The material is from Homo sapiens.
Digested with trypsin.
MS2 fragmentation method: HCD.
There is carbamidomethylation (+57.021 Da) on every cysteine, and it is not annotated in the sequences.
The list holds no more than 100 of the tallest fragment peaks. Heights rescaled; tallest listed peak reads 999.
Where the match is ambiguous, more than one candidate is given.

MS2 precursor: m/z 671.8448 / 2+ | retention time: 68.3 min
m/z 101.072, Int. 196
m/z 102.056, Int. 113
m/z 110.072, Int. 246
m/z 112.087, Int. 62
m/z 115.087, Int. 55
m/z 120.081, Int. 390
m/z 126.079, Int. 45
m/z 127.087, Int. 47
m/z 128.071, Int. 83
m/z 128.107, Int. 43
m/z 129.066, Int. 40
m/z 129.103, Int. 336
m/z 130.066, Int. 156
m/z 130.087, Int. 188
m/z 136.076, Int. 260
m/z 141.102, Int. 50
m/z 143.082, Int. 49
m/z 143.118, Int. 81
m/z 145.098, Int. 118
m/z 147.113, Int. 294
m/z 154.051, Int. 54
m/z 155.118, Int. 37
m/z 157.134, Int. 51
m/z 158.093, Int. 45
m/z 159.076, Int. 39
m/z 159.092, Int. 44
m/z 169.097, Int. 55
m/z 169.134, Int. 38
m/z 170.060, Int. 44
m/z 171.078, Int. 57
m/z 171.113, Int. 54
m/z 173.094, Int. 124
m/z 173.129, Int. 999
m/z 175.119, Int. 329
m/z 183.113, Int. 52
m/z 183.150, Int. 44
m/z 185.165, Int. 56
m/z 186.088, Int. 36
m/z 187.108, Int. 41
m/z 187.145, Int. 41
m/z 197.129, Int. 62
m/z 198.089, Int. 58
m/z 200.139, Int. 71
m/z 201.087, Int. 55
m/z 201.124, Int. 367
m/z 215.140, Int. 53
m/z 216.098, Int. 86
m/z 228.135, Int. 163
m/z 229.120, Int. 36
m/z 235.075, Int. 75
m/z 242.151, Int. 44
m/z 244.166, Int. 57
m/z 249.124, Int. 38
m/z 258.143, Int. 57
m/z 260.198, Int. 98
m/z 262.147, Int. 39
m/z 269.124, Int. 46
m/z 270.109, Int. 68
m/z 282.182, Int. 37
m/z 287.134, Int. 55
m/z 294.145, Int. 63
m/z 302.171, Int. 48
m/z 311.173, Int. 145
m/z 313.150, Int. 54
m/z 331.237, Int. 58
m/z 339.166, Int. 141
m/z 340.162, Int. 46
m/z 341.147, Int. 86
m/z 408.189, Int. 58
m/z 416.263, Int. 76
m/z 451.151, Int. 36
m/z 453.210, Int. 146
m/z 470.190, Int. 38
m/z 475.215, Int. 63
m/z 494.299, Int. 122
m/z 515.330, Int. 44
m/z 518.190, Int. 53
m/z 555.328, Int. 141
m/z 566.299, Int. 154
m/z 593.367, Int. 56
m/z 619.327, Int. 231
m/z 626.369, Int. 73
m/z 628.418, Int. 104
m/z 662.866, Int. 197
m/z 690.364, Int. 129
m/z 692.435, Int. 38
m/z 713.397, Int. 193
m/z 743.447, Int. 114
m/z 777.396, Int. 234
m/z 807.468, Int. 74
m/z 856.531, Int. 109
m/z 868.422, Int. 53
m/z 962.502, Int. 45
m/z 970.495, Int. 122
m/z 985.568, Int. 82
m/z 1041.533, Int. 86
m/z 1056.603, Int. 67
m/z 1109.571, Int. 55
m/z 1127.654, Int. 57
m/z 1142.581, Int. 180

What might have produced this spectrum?
[Gln->pyro-Glu]-QNINLSAPIM[Oxidation]SR
Reliability: confident

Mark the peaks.
175.119: y1+, 619.327: y5+, 690.364: y6+, 777.396: y7+, 339.166: b3+, 453.210: b4+, 566.299: b5+, 158.093: y1-NH3+, 555.328: y5-CH4SO+, 626.369: y6-CH4SO+, 713.397: y7-CH4SO+, 198.089: a2+, 311.173: a3+, 101.072: imm. Q, 112.087: imm. R-NH3

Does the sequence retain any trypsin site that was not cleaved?
No, none.

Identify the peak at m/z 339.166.
m/z 339.166 is labelled b3+, which refers to the first 3 residues (QNI), charge 1+.